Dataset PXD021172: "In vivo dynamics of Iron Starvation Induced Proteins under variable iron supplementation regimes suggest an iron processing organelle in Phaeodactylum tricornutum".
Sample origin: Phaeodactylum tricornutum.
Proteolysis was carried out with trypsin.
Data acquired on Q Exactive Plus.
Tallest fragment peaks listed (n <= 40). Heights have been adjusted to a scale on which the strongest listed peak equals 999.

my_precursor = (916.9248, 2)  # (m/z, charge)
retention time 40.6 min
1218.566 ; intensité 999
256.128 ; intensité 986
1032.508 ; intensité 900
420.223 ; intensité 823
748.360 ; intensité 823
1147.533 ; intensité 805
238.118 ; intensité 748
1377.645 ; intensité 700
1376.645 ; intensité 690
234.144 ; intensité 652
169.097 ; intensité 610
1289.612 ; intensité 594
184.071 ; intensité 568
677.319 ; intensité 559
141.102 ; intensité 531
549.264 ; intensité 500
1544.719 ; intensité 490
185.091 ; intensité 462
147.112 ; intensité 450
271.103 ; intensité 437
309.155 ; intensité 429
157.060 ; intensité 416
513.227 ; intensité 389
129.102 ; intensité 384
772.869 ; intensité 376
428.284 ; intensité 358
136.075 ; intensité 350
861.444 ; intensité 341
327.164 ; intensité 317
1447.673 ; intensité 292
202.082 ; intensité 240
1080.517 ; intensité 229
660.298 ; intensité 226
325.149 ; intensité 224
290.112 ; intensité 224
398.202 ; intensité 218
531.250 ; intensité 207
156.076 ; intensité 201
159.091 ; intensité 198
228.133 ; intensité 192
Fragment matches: 147.112 -> y1 +K, 234.144 -> y2 +S, 420.223 -> y3 +W, 549.264 -> y4 +E, 677.319 -> y5 +Q, 748.360 -> y6 +A, 861.444 -> y7 +L, 1032.508 -> y9 +GN, 1147.533 -> y10 +D, 1218.566 -> y11 +A, 1289.612 -> y12 +A, 1376.645 -> y13 +S, 1447.673 -> y14 +A, 1544.719 -> y15 +P, 772.869 -> y15^2, 202.082 -> b2 +[Carbamidomethyl]-GS, 129.102 -> y1-18, 531.250 -> y4-18, 660.298 -> y5-17, 184.071 -> b2-18, 271.103 -> b3-18, 141.102 -> PA-28 internal, 169.097 -> PA internal, 185.091 -> SP internal, 228.133 -> NL internal, 238.118 -> SPA-18 internal, 256.128 -> SPA internal, 327.164 -> PASA internal, 398.202 -> PASAA internal, 513.227 -> PASAAD internal, 159.091 -> W immonium, 1377.645 -> y13+i
Proposed peptide: [Carbamidomethyl]-GSSPASAADGNLAQEWSK - 70%
Neutral mass: 1831.835 Da